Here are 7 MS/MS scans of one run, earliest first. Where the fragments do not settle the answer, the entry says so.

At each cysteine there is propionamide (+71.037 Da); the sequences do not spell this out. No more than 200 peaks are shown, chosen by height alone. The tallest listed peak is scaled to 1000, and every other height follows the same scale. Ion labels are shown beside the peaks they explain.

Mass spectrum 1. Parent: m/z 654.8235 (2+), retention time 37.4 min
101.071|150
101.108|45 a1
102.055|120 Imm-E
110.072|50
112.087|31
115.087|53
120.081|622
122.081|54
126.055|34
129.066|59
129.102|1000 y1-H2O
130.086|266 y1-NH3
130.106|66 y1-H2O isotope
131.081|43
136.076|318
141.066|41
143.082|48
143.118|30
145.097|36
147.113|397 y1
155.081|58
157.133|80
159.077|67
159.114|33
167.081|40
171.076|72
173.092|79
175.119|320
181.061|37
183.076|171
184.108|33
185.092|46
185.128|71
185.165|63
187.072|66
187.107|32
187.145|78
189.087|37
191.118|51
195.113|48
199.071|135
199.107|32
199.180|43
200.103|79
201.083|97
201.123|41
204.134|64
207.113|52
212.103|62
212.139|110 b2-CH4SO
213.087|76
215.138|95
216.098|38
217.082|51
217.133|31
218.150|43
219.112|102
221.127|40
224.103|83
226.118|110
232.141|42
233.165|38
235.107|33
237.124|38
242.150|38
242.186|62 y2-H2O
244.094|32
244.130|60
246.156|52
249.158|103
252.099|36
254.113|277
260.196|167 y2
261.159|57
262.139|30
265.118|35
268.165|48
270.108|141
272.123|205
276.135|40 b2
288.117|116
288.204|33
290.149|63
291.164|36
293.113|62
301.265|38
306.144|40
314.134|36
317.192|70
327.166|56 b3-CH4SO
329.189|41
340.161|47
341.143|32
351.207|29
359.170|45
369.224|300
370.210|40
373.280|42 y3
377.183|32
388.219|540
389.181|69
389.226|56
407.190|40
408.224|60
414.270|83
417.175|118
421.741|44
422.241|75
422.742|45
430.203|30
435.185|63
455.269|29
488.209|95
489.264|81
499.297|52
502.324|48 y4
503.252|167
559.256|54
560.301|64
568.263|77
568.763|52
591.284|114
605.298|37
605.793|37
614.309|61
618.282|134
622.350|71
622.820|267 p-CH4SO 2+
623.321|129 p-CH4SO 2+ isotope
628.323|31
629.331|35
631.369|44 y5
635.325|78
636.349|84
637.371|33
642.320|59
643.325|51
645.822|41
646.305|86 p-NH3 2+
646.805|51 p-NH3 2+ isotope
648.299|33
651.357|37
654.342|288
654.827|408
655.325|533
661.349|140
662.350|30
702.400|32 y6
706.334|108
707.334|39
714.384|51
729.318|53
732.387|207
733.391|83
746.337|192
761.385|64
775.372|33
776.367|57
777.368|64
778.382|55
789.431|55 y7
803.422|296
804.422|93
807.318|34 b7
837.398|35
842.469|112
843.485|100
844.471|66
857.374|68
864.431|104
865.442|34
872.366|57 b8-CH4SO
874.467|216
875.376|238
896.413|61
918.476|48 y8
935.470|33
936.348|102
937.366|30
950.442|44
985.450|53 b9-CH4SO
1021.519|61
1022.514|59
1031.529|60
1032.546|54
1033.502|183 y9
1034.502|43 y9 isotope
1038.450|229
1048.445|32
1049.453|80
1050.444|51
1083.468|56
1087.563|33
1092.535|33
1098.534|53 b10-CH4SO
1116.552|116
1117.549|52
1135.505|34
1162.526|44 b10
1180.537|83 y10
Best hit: KM(ox)DESAEELLK, probability 90%

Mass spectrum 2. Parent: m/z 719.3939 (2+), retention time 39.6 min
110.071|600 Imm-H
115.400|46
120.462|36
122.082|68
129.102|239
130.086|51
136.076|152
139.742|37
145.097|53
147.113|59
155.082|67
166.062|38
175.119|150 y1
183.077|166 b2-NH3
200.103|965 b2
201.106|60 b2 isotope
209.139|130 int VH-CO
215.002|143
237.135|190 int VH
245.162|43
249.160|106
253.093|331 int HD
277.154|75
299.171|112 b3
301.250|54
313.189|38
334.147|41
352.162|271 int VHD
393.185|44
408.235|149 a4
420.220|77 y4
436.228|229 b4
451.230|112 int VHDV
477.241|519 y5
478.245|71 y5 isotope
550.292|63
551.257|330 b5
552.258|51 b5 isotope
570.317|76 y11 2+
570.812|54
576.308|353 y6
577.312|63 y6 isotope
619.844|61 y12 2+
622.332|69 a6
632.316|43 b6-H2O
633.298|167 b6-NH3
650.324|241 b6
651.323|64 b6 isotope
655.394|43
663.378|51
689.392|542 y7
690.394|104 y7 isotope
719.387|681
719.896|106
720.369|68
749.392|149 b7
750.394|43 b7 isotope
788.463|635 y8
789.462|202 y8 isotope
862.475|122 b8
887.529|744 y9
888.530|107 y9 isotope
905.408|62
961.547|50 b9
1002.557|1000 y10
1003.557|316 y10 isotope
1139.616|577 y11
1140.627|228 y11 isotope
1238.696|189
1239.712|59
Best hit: AQVHDVVLVGGSTR, probability 99%

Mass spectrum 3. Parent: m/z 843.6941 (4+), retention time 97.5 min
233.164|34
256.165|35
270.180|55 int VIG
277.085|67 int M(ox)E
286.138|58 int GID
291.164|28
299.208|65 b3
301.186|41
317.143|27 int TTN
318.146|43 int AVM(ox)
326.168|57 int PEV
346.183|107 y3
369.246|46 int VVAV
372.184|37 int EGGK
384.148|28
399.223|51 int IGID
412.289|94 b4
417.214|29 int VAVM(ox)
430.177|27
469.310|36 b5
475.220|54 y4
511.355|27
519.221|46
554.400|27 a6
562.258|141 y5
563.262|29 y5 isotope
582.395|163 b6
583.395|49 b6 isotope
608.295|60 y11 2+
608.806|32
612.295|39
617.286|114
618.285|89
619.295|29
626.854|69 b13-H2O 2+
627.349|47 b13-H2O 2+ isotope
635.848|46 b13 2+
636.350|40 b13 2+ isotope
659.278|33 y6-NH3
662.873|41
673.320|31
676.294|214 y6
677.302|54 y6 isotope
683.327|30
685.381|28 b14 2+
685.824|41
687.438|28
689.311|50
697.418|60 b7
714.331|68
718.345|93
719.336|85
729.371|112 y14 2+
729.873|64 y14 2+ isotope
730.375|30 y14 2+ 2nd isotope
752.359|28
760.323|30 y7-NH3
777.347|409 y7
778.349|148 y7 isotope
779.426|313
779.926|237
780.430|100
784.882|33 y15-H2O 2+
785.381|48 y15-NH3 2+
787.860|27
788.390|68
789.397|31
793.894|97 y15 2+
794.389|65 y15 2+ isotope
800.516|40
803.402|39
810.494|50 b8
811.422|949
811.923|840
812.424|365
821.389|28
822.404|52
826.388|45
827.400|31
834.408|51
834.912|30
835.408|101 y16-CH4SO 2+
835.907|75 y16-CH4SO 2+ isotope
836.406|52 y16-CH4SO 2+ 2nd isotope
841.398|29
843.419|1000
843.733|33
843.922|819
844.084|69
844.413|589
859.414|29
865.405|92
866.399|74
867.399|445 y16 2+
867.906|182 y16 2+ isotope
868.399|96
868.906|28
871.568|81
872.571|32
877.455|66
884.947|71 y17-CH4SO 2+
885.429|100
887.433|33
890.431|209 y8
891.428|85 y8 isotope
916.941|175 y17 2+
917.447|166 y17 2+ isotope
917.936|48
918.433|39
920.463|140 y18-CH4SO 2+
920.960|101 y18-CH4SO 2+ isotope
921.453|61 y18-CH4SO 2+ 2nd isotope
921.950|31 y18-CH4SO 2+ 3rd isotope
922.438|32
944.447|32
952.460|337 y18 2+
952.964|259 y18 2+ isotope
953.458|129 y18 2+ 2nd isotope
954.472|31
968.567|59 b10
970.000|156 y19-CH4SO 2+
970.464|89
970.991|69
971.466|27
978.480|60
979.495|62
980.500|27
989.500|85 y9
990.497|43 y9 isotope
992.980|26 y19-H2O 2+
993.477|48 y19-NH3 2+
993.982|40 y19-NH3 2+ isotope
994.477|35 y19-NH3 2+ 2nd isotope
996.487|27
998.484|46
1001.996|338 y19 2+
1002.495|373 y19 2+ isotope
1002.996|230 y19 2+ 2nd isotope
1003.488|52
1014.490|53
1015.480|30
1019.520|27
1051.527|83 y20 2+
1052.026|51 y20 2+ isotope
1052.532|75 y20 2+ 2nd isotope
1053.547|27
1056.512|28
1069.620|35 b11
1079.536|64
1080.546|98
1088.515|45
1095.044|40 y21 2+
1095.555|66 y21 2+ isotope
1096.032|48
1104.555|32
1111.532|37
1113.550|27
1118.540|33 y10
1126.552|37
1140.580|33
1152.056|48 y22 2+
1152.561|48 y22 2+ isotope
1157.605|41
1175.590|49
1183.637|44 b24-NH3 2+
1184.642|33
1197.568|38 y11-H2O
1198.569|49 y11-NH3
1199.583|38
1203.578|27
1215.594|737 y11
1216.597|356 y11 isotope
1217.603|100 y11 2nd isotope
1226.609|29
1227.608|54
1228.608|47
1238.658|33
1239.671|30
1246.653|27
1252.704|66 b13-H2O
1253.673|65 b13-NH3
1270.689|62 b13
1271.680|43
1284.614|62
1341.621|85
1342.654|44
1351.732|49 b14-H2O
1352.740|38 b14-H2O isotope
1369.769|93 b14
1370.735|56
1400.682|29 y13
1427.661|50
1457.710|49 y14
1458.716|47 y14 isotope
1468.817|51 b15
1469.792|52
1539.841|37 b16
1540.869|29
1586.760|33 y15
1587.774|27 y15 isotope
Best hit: AKVIGIDLGTTNSVVAVM(ox)EGGKPEVITNSEGNR, probability 99%

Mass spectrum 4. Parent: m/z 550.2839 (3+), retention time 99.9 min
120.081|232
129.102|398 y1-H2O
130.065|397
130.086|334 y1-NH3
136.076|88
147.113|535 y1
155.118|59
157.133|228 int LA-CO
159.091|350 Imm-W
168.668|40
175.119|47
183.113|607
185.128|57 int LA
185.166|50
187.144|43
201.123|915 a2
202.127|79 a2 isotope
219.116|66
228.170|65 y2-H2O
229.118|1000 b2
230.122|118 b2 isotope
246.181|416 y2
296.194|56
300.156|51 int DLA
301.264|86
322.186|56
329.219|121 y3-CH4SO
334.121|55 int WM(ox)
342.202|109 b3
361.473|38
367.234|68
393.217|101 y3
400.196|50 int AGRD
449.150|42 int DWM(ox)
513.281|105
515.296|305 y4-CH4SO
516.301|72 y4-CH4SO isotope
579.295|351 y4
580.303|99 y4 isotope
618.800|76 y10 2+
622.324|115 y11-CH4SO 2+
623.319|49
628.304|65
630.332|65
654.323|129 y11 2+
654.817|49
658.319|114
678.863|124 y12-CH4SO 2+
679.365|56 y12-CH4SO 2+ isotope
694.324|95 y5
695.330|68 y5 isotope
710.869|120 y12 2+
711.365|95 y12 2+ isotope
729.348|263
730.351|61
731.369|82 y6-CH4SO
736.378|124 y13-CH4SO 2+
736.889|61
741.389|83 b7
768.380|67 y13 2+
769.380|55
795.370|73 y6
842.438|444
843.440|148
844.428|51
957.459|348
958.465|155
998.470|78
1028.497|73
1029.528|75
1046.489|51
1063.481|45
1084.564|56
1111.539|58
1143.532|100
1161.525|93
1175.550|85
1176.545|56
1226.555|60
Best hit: LDLAGRDLTDWM(ox)VK, probability 99%

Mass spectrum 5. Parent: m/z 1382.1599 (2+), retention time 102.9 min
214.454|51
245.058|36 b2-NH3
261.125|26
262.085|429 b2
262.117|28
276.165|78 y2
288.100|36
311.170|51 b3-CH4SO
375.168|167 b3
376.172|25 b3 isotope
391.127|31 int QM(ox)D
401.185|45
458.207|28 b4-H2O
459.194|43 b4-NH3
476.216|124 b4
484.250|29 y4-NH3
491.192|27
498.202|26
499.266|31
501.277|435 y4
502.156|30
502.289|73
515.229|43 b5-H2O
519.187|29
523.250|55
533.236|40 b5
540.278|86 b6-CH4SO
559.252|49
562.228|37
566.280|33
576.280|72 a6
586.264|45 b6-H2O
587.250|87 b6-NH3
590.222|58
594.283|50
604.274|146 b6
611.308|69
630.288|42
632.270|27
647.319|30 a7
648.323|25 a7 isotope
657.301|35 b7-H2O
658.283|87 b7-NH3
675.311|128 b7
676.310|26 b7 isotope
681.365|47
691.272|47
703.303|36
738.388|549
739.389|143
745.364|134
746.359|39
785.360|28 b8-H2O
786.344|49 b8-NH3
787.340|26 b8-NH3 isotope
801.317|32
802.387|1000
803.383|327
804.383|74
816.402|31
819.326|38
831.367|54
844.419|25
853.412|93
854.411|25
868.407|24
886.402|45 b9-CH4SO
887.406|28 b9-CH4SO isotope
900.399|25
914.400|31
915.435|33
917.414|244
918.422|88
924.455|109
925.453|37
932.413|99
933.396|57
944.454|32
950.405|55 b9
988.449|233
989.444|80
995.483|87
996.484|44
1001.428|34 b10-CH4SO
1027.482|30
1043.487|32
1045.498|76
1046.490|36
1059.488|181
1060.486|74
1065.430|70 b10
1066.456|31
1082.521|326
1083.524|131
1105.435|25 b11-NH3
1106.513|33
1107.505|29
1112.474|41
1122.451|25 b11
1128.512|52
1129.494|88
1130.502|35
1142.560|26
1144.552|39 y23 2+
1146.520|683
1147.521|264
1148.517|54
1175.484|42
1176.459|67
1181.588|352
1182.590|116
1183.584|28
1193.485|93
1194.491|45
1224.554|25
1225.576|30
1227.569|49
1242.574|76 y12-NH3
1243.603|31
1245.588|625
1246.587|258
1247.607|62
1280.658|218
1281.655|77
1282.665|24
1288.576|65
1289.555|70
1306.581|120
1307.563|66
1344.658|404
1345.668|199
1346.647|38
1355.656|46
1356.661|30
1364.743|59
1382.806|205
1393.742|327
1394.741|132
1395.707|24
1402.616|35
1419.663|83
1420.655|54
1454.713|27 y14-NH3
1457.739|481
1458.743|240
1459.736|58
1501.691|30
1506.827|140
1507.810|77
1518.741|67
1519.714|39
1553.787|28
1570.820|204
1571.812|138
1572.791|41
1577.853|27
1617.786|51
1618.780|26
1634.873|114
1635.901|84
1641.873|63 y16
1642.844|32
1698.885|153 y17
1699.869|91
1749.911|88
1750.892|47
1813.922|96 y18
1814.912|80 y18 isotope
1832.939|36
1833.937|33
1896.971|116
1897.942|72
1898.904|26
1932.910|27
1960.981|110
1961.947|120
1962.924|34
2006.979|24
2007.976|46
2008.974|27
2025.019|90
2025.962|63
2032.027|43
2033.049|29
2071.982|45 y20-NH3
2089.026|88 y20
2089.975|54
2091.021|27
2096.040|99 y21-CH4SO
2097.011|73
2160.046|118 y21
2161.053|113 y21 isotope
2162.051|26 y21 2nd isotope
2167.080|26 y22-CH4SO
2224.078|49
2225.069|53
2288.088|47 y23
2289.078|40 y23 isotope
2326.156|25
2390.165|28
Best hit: NM(ox)ITGAAQM(ox)DGGILVVSATDGPMPQTR, probability 45%; else NM(ox)ITGAAQMDGGILVVSATDGPM(ox)PQTR, probability 40%

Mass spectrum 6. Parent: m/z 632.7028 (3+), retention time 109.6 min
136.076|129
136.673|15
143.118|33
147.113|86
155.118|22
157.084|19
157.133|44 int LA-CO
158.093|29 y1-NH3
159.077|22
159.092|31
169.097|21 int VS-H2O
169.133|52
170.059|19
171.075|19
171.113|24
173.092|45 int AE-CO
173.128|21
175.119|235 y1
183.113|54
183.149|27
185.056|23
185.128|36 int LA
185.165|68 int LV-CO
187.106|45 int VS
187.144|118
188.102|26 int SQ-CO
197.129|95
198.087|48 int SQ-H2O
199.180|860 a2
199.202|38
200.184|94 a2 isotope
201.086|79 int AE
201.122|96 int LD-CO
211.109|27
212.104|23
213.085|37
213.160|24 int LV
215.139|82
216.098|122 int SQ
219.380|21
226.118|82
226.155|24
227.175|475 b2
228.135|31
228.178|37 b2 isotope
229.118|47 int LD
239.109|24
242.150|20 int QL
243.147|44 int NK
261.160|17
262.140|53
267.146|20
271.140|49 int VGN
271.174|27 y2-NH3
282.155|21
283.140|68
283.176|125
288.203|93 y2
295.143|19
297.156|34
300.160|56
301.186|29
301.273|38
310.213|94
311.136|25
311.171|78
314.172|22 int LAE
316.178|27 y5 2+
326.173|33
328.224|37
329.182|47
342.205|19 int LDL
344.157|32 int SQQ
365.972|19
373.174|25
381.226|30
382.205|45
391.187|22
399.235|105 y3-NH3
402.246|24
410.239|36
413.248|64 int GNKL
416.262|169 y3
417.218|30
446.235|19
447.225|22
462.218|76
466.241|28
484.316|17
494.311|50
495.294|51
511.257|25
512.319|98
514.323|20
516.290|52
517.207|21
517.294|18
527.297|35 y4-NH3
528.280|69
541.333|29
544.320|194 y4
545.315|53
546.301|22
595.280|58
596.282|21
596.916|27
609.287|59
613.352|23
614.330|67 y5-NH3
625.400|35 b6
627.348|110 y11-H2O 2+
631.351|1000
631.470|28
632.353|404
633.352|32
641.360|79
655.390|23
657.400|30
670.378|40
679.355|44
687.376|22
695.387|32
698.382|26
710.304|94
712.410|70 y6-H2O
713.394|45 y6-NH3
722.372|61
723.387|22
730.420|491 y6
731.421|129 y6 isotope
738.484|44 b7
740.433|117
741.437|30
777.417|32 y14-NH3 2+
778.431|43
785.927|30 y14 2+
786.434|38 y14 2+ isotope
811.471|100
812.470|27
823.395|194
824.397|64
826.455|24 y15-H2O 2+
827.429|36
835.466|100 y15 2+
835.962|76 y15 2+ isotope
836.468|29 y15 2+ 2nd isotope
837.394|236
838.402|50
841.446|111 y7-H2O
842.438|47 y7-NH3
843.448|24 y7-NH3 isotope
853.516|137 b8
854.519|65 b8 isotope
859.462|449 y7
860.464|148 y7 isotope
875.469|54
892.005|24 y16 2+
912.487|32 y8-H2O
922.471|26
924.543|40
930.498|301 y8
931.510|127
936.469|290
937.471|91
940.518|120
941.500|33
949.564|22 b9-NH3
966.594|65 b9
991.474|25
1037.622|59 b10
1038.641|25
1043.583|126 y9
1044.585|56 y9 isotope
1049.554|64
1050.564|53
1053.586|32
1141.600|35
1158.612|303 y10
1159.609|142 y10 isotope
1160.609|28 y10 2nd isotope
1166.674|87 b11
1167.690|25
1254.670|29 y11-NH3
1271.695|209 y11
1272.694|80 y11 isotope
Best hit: LLVGNKLDLAEVSQQLR, probability 99%

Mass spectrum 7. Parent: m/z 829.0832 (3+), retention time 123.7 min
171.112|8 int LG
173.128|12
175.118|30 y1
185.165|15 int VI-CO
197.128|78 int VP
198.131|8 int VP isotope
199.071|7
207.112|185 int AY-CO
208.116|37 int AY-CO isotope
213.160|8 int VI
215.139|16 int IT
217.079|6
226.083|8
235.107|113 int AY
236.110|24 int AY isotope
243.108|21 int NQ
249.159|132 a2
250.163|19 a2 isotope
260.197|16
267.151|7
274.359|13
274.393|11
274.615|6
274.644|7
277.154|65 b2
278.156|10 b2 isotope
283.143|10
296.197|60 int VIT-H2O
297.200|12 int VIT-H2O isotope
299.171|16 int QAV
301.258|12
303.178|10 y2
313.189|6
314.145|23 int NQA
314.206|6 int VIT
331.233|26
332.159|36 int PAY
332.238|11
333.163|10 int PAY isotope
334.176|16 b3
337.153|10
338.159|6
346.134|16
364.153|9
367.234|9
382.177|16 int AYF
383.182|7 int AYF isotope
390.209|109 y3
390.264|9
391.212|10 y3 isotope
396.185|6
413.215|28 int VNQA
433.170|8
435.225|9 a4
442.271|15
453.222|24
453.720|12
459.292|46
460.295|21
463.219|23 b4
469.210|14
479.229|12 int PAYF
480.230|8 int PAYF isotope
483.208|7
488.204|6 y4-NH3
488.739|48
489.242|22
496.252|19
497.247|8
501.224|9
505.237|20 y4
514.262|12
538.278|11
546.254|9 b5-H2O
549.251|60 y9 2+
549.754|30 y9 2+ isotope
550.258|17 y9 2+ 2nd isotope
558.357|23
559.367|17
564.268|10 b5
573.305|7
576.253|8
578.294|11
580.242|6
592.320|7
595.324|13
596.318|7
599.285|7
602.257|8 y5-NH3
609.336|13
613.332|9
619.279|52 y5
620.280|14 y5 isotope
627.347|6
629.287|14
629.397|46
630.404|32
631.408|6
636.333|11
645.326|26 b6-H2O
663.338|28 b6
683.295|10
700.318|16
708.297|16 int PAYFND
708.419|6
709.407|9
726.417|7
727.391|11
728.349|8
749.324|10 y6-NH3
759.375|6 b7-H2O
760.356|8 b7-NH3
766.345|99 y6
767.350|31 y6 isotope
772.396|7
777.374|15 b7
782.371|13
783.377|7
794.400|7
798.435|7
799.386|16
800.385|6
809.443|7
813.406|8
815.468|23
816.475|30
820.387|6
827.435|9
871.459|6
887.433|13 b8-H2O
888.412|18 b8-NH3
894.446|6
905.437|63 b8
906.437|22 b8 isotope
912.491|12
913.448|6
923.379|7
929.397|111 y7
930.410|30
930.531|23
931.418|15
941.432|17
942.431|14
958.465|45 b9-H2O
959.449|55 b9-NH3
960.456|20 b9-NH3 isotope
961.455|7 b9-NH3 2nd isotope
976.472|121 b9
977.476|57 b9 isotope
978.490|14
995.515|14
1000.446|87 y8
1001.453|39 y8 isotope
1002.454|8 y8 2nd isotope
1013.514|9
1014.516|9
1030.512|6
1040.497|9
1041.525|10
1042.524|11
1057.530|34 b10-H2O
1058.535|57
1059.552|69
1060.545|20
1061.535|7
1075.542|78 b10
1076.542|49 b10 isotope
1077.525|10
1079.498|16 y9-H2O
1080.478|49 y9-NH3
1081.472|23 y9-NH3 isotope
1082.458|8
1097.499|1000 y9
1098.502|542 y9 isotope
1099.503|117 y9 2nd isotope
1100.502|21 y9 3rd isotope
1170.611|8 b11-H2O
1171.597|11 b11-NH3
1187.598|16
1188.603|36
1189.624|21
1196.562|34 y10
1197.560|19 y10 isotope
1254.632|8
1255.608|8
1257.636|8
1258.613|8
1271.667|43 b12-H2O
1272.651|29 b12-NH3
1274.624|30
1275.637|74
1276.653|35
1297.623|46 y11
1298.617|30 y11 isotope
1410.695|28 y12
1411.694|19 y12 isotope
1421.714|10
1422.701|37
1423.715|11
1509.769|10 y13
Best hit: YLGETVNQAVITVPAYFNDSQR, probability 99%

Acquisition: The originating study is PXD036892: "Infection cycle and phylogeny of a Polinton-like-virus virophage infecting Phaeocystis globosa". The study isolates and characterises a virophage (PgVV-14T) that co-infects the alga Phaeocystis globosa together with the giant virus PgV-14T. Proteomics was done on purified viral particles, a virophage-only lysate, and infected versus control cells at early, middle and late infection (4, 6 and 8 h). Sample conditions: method: Q Exactive HF. The proteins underwent trypsin digestion. Method used for fragmentation: HCD.